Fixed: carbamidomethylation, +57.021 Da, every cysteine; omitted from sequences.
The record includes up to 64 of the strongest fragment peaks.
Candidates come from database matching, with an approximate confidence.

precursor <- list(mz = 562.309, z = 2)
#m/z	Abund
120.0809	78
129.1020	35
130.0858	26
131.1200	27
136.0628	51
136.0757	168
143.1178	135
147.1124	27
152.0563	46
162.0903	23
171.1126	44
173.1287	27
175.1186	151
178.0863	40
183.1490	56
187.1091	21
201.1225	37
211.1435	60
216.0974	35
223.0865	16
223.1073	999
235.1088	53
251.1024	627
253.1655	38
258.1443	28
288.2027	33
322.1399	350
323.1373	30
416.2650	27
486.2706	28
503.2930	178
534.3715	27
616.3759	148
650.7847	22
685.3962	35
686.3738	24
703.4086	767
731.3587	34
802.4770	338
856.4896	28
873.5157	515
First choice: SYAVSLSQLR (confidence 99%)
Elemental formula: C49H82N14O16
Monoisotopic mass: 1122.6033 Da
Intensity explained: 88%
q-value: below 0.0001
Protein match: Toluene tolerance family protein (ttg2, Q1LFP2)
Location: 111-120
Species: Cupriavidus metallidurans
Observed mass: 1122.603 Da
Order not shown by the fragments: S1-Y2
Marked peaks: Y immonium = 136.0757; int. AV-28 = 143.1178; int. AV = 171.1126; int. SL-28 = 173.1287; y(1) = 175.1186; int. VS = 187.1091; int. SL = 201.1225; int. SQ = 216.0974; a(2) = 223.1073; int. YA = 235.1088; b(2) = 251.1024; int. AVS = 258.1443; y(2) = 288.2027; b(3) = 322.1399; y(3) = 416.2650; y(4)-17 = 486.2706; y(4) = 503.2930; y(5) = 616.3759; y(6)-18 = 685.3962; y(6) = 703.4086; y(7) = 802.4770; y(8)-17 = 856.4896; y(8) = 873.5157

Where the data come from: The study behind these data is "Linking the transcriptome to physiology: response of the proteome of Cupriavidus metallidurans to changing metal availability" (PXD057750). The sample material stems from Cupriavidus metallidurans CH34. Recorded for this sample: medium: Tris-buffered mineral salt medium with sodium gluconate. Protein digestion was performed with trypsin. Instrument: Orbitrap Exploris 480; fragmentation: HCD.